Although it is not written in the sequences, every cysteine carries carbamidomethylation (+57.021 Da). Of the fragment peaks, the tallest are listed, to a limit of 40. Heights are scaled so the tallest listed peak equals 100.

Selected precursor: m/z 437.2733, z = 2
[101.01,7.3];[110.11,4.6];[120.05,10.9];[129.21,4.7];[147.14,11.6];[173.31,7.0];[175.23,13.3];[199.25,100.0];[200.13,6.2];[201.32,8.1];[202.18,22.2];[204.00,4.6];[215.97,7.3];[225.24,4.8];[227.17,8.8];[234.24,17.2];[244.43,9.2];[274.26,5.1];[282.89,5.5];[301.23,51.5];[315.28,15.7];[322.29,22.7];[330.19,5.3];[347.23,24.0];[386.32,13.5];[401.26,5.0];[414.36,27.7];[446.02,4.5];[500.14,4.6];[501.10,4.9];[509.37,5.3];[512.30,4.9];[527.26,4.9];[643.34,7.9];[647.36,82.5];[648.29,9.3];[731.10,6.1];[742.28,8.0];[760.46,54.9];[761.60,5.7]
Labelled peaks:
mz,ion
147.14,y1 +K
234.24,y2 +S
347.23,y3 +I
647.36,y6 +SNV
760.46,y7 +L
227.17,b2 +IL
527.26,b5 +SNV
330.19,y3-NH3
315.28,y6-H2O^2
509.37,b5-H2O
199.25,a2
648.29,y6+i
761.60,y7+i
Proposed peptides:
  ILSNVISK (confident, 99%)
Modifications: none
Chemical formula: C39H72N10O12
Mass error: -1.2 ppm
Intensity explained: 55%
Bond coverage: 5 of 7
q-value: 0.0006
Neutral mass: 872.532 Da
Order taken from the database: S3-V5

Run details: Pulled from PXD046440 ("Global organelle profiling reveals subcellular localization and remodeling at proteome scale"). Species in the dataset: Homo sapiens and Human coronavirus OC43. Recorded for this sample: strain: HEK293; material: cells. Digestion was done with trypsin. Precursors were fragmented using HCD; instrument: Orbitrap Fusion Lumos. Fragments were measured at unit resolution, so match them within 0.5 m/z.